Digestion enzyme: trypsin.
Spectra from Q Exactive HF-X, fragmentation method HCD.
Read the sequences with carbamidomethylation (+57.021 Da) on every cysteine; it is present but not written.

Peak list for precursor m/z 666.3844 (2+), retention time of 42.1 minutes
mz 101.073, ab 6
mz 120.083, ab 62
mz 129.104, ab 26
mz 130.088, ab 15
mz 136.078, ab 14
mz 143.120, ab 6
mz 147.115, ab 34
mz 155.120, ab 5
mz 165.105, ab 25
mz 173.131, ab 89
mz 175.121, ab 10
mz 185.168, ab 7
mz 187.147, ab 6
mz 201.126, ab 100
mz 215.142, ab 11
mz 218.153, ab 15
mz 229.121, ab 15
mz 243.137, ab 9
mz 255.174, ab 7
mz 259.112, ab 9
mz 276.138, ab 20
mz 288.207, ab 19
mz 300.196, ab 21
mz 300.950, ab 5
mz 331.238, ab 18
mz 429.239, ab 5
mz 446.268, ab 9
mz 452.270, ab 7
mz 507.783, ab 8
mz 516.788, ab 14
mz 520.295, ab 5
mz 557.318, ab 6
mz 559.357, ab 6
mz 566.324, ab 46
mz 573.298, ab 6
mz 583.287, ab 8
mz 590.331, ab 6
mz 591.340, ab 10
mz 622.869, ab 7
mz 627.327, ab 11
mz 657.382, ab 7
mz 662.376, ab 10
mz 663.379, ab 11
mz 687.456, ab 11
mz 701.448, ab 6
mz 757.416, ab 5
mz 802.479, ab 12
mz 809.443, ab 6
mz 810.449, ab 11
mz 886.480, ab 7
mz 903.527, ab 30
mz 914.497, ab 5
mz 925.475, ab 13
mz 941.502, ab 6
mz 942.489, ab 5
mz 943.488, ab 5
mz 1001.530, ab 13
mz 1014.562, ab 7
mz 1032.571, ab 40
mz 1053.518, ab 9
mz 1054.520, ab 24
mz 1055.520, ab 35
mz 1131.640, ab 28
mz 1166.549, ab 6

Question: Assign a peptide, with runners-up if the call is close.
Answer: SLVETDKIDLAK [very strong]

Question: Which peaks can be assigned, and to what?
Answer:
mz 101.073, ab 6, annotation n/a
mz 120.083, ab 62, annotation n/a
mz 129.104, ab 26, annotation y1-H2O
mz 130.088, ab 15, annotation y1-NH3
mz 136.078, ab 14, annotation n/a
mz 143.120, ab 6, annotation n/a
mz 147.115, ab 34, annotation y1
mz 155.120, ab 5, annotation n/a
mz 165.105, ab 25, annotation n/a
mz 173.131, ab 89, annotation a2
mz 175.121, ab 10, annotation n/a
mz 185.168, ab 7, annotation n/a
mz 187.147, ab 6, annotation n/a
mz 201.126, ab 100, annotation b2
mz 215.142, ab 11, annotation n/a
mz 218.153, ab 15, annotation y2
mz 229.121, ab 15, annotation int. VE
mz 243.137, ab 9, annotation n/a
mz 255.174, ab 7, annotation n/a
mz 259.112, ab 9, annotation n/a
mz 276.138, ab 20, annotation n/a
mz 288.207, ab 19, annotation n/a
mz 300.196, ab 21, annotation b3
mz 300.950, ab 5, annotation n/a
mz 331.238, ab 18, annotation y3
mz 429.239, ab 5, annotation b4
mz 446.268, ab 9, annotation y4
mz 452.270, ab 7, annotation y8++
mz 507.783, ab 8, annotation y9-H2O++
mz 516.788, ab 14, annotation y9++
mz 520.295, ab 5, annotation n/a
mz 557.318, ab 6, annotation y10-H2O++
mz 559.357, ab 6, annotation y5
mz 566.324, ab 46, annotation y10++
mz 573.298, ab 6, annotation n/a
mz 583.287, ab 8, annotation n/a
mz 590.331, ab 6, annotation n/a
mz 591.340, ab 10, annotation n/a
mz 622.869, ab 7, annotation y11++
mz 627.327, ab 11, annotation n/a
mz 657.382, ab 7, annotation prec-H2O++
mz 662.376, ab 10, annotation n/a
mz 663.379, ab 11, annotation n/a
mz 687.456, ab 11, annotation n/a
mz 701.448, ab 6, annotation n/a
mz 757.416, ab 5, annotation n/a
mz 802.479, ab 12, annotation y7
mz 809.443, ab 6, annotation n/a
mz 810.449, ab 11, annotation n/a
mz 886.480, ab 7, annotation n/a
mz 903.527, ab 30, annotation y8
mz 914.497, ab 5, annotation n/a
mz 925.475, ab 13, annotation n/a
mz 941.502, ab 6, annotation n/a
mz 942.489, ab 5, annotation n/a
mz 943.488, ab 5, annotation n/a
mz 1001.530, ab 13, annotation b9
mz 1014.562, ab 7, annotation y9-H2O
mz 1032.571, ab 40, annotation y9
mz 1053.518, ab 9, annotation n/a
mz 1054.520, ab 24, annotation n/a
mz 1055.520, ab 35, annotation n/a
mz 1131.640, ab 28, annotation y10
mz 1166.549, ab 6, annotation n/a

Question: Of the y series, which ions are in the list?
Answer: y1, y2, y3, y4, y5, y7, y8, y9, y10 and y11.

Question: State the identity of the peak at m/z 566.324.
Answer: At m/z 566.324: y10++, corresponding to the last 10 residues (VETDKIDLAK), charge 2+.